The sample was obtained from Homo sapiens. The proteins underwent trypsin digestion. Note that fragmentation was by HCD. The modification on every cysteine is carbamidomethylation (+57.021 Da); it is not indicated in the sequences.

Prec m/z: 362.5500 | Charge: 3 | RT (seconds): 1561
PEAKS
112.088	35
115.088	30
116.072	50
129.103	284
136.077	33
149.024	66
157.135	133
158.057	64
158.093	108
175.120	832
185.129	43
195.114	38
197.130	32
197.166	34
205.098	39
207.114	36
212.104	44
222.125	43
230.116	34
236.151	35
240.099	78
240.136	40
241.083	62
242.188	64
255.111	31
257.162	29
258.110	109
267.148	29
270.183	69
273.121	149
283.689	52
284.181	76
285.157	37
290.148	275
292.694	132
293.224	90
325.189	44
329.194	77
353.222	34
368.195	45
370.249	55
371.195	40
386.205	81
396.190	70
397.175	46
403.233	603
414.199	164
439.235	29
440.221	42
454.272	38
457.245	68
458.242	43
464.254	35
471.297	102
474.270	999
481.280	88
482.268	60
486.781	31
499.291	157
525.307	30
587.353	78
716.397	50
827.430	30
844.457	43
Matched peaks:
- y1, 175.120
- y2, 290.148
- y3, 403.233
- y4, 474.270
- y5, 587.353
- y6, 716.397
- y7, 844.457
- y8(2+), 486.781
- b2, 242.188
- b3, 370.249
- b4, 499.291
- y1-NH3, 158.093
- y2-NH3, 273.121
- y3-NH3, 386.205
- y4-NH3, 457.245
- y7-NH3, 827.430
- b3-NH3, 353.222
- b4-H2O, 481.280
- b4-NH3, 482.268
- a4, 471.297
- int IA-CO, 157.135
- int IA, 185.129
- int QQ[Deamidated]-CO, 230.116
- int KQ, 257.162
- int QQ[Deamidated], 258.110
- int QQ[Deamidated]I, 371.195
- immonium R-NH3, 112.088
Rank 1: IKQQ[Deamidated]IALDR
Chance of being right: 98%
Chemical formula: C47H84N14O15
Theoretical neutral mass: 1084.6241 Da
Precursor mass error: +3.8 ppm
Intensity explained: 66%
Cleavages seen: 8 of 8
Species: Homo sapiens
Measured neutral mass: 1084.628 Da